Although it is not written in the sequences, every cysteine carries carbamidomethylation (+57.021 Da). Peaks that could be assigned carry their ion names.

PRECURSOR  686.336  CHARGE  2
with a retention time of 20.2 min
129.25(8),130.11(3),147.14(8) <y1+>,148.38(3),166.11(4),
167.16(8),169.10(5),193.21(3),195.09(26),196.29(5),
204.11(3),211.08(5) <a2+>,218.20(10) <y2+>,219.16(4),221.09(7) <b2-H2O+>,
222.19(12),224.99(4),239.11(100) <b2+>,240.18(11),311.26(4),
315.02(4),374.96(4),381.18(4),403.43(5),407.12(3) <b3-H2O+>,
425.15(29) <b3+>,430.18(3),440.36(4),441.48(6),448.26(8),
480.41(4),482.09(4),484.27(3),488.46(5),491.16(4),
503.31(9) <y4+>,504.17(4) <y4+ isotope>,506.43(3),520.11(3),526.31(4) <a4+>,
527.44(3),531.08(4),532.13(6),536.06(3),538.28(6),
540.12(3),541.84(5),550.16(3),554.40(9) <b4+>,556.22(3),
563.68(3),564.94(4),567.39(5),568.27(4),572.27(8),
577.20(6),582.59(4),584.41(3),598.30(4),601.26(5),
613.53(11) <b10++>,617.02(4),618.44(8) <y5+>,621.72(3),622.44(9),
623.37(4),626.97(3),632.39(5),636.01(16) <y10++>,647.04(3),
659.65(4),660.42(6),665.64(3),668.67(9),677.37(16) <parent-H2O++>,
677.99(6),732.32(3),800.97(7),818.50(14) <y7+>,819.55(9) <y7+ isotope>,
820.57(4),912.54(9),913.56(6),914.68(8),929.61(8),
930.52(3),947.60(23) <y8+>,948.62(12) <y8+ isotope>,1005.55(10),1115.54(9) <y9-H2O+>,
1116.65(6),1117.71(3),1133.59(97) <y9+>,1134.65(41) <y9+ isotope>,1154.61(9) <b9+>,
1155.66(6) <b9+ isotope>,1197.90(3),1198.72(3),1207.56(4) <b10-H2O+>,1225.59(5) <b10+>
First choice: THWESLDREAK
Probability correct: 99%
PTMs: none; Chemical formula: C59H90N18O20; Bonds covered: 8 of 10; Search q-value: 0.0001

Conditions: Species of origin: Methylorubrum extorquens PA1. Sample conditions: strain: PA1; material: bacterial cells. The enzyme used for digestion was trypsin. For these measurements the instrument was Orbitrap Fusion and fragmentation was done by HCD. Expect fragment mass errors of up to 0.5 m/z.